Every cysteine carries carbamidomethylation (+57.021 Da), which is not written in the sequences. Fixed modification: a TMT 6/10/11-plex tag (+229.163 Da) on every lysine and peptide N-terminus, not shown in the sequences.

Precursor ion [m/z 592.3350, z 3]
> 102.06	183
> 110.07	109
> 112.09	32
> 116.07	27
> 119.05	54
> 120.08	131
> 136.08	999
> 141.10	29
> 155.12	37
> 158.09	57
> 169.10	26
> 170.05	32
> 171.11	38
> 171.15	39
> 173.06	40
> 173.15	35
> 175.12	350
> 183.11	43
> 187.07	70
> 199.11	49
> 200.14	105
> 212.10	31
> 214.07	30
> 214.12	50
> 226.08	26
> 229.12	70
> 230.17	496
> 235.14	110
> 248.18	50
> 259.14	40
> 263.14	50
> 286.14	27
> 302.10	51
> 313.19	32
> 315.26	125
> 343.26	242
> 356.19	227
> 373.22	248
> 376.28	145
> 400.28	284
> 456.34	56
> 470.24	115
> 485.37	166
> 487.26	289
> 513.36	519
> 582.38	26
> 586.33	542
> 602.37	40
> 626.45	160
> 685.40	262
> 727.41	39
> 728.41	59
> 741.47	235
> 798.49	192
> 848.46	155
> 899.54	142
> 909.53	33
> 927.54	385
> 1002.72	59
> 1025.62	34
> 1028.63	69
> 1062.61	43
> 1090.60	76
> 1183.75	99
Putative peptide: IGIIDGEYVVNPTR, probability 99%
PTMs: only the fixed ones | Precursor error: +0.2 ppm | Backbone bonds with an ion: 12 of 13 | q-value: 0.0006 | Source protein: Polyribonucleotide nucleotidyltransferase 1, mitochondrial (PNPT1, Q8TCS8) | Residues: 193-206 | Protein's organism: Homo sapiens | Observed mass: 1773.983 Da | Order not shown by the fragments: P12-T13
Assigned peaks: 175.12 y1, 373.22 y3, 487.26 y4, 586.33 y5, 685.40 y6, 848.46 y7, 343.26 b1, 400.28 b2, 513.36 b3, 626.45 b4, 741.47 b5, 798.49 b6, 927.54 b7, 1090.60 b8, 158.09 y1-NH3, 259.14 y2-NH3, 356.19 y3-NH3, 470.24 y4-NH3, 909.53 b7-H2O, 315.26 a1, 485.37 a3, 899.54 a7, 1062.61 a8, 171.11 int. GI, 173.06 int. DG, 187.07 int. GE, 199.11 int. PT, 212.10 int. NP, 214.12 int. VN, 229.12 int. ID, 235.14 int. YV-CO, 263.14 int. YV, 302.10 int. DGE, 313.19 int. VVN, 102.06 immonium E, 112.09 immonium R-NH3, 136.08 immonium Y, 230.17 cleaved tag

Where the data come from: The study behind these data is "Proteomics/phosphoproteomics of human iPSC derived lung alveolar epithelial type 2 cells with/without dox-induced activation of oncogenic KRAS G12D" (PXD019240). Sample organism: Homo sapiens. The sample: strain: iPSC line with NKX2-1 GFP and SFTPC tdTomato reporters; material: iPSC-derived alveolar epithelial type 2 cells; genotype: doxycycline-inducible KRAS G12D in AAVS1; extract: whole proteome; tmt mix: doxycycline vs vehicle. Proteins were cut into peptides with trypsin. MS/MS acquired on Q Exactive HF-X. The peak lists were processed by MaxQuant, which moves fragments of known charge to their 1+ m/z.